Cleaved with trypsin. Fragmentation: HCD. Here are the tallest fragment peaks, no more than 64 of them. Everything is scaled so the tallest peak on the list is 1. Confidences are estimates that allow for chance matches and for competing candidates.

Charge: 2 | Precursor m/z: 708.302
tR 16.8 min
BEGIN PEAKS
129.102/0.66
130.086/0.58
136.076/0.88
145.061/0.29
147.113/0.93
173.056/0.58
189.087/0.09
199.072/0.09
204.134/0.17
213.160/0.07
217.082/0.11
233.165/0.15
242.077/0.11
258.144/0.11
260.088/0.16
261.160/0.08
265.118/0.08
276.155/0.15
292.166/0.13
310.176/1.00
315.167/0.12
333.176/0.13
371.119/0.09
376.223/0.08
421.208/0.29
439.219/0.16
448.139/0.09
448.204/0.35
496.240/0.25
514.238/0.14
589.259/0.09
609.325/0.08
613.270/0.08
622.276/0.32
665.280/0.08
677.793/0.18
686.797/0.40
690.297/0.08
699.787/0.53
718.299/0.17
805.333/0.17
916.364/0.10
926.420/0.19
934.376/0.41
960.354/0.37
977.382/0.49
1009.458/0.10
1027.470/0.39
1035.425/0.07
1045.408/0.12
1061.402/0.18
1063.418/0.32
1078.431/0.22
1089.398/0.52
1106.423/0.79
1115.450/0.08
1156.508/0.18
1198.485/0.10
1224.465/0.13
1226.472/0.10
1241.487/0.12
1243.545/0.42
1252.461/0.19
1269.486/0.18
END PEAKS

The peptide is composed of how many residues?
A total of 11 residues.

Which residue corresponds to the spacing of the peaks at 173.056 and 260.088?
Peak-to-peak difference 87.032; matches serine (S), residue mass 87.032.

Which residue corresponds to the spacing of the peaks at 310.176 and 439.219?
The spacing of 129.043 matches glutamate (E), whose residue mass is 129.043.

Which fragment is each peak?
147.113 [y1] | 310.176 [y2] | 439.219 [y3] | 926.420 [y7] | 1027.470 [y8] | 514.238 [y8(2+)] | 1156.508 [y9] | 1243.545 [y10] | 622.276 [y10(2+)] | 173.056 [b1] | 260.088 [b2] | 977.382 [b8] | 1106.423 [b9] | 1269.486 [b10] | 129.102 [y1-18] | 130.086 [y1-17] | 292.166 [y2-18] | 421.208 [y3-18] | 665.280 [y5-18] | 1009.458 [y8-18] | 613.270 [y10-18(2+)] | 242.077 [b2-18] | 371.119 [b3-18] | 960.354 [b8-17] | 1089.398 [b9-17] | 1252.461 [b10-17] | 145.061 [a1] | 1078.431 [a9] | 1241.487 [a10] | 699.787 [precursor-17(2+)] | 189.087 [internal TS] | 199.072 [internal SE-18] | 217.082 [internal SE] | 136.076 [immonium Y]

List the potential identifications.
1) [Carbamyl]-ESETSREDEYK (confidence 99%)